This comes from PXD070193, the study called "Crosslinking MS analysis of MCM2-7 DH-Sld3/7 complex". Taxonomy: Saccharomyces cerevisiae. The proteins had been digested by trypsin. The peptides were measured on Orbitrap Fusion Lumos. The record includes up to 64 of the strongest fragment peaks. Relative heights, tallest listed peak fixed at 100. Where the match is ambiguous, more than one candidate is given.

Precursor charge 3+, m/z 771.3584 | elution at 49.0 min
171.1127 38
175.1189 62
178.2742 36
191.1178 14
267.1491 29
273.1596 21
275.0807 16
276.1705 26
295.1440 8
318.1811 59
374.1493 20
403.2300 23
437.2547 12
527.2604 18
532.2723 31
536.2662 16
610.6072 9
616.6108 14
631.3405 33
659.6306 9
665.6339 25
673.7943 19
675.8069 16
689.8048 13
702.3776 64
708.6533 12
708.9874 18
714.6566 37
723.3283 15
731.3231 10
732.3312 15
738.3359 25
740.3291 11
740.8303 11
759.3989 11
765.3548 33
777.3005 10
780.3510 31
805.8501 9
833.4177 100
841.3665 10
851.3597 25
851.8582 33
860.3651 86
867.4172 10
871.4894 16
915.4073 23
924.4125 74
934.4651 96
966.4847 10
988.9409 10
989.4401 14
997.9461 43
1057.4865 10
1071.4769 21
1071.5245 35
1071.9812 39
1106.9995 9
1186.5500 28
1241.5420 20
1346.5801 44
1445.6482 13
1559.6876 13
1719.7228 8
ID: VAFFKC(+57.02)NVC(+57.02)DHTMAVEIDR
Probability: 0.99
Calculated monoisotopic mass: 2311.0548 Da; Bond coverage: 17 of 18; From protein: DNA replication licensing factor MCM4 (MCM4, P30665); Protein positions: 344-362; Stretches of unproven order: I17-D18
Marked peaks:
175.12	y1+
403.23	y3+
532.27	y4+
631.34	y5+
702.38	y6+
833.42	y7+
934.47	y8+
1071.52	y9+
536.27	y9++
1186.55	y10+
1346.58	y11+
673.79	y11++
1445.65	y12+
723.33	y12++
1559.69	y13+
780.35	y13++
1719.72	y14+
860.37	y14++
924.41	y15++
997.95	y16++
665.63	y16+++
1071.48	y17++
714.66	y17+++
1107.00	y18++
738.34	y18+++
171.11	b2+
318.18	b3+
867.42	b7+
966.48	b8+
1241.54	b10+
689.80	b11++
740.33	b12++
805.85	b13++
841.37	b14++
527.26	y9-H2O++
851.36	y14-H2O++
851.86	y14-NH3++
915.41	y15-H2O++
988.94	y16-H2O++
989.44	y16-NH3++
731.32	b12-H2O++
765.35	precursor-H2O+++
267.15	internal FF-CO
275.08	internal C(+57.02)N
276.17	internal FK
295.14	internal FF
374.15	internal C(+57.02)NV
740.83	b12++ M+1
1071.98	y17++ M+1